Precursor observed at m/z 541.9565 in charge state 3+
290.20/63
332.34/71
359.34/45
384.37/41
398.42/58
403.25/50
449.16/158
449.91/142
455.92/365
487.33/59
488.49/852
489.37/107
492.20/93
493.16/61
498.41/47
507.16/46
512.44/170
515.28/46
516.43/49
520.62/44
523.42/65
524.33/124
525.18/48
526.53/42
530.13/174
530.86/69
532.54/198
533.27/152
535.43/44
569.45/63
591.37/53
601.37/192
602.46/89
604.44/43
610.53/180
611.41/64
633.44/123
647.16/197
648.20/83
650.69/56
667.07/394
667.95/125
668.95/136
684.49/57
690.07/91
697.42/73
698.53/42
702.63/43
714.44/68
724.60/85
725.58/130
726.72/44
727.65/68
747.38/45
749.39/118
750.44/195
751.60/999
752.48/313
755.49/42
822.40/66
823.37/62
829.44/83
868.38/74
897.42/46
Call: VRHDSSLDINQLAR
P(correct): 0.99
Lower-ranked matches: none in contention
Elemental formula: C67H114N24O23
Mass error: -0.7 ppm
Bond coverage: 8 of 13
Protein's organism: Magallana gigas
Observed mass: 1622.848 Da
Order not fixed by the main ion series: V1-S5, S6-L7
Peak assignments: 359.34 is y(3), 455.92 is b(8)²⁺, 487.33 is y(4), 512.44 is b(9)²⁺, 515.28 is y(9)²⁺, 569.45 is b(10)²⁺, 601.37 is y(5), 602.46 is y(5)+i, 633.44 is b(11)²⁺, 690.07 is b(12)²⁺, 714.44 is y(6), 725.58 is b(13)²⁺, 829.44 is y(7)

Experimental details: Biological source: Magallana gigas. Recorded for this sample: material: gill mitochondria; extract: phosphoprotein-enriched mitochondrial proteins. Proteolytic enzyme: trypsin. Low-resolution MS/MS; allow 0.5 m/z on fragment masses.